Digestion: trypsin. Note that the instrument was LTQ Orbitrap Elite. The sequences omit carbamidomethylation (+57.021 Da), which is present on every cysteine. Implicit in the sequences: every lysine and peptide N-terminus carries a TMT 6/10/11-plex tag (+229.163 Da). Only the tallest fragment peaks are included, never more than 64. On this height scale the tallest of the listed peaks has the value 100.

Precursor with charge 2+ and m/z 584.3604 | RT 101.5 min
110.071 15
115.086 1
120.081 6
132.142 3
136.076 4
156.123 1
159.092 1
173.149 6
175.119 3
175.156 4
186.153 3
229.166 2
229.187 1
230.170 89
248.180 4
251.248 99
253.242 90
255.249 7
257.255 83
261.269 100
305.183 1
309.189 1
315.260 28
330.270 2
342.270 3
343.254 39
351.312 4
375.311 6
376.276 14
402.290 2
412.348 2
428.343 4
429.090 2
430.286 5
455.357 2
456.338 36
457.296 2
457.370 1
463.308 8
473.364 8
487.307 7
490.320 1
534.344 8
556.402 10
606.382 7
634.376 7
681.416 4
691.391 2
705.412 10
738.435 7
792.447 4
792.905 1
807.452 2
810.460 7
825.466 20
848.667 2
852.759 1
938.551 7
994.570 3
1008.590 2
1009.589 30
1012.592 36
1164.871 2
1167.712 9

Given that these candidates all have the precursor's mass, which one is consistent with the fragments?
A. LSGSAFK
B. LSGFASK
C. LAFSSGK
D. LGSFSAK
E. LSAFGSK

Chosen: B (LSGFASK). Matched b and y ions by option: 8 for A, 12 for B, 4 for C, 8 for D and 8 for E.

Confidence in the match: firm
Labelled peaks: 376.276 y1, 463.308 y2, 534.344 y3, 681.416 y4, 738.435 y5, 825.466 y6, 343.254 b1, 430.286 b2, 487.307 b3, 634.376 b4, 705.412 b5, 792.447 b6, 807.452 y6-H2O, 315.260 a1, 402.290 a2, 606.382 a4, 1167.712 prec, 120.081 immonium F, 230.170 cleaved tag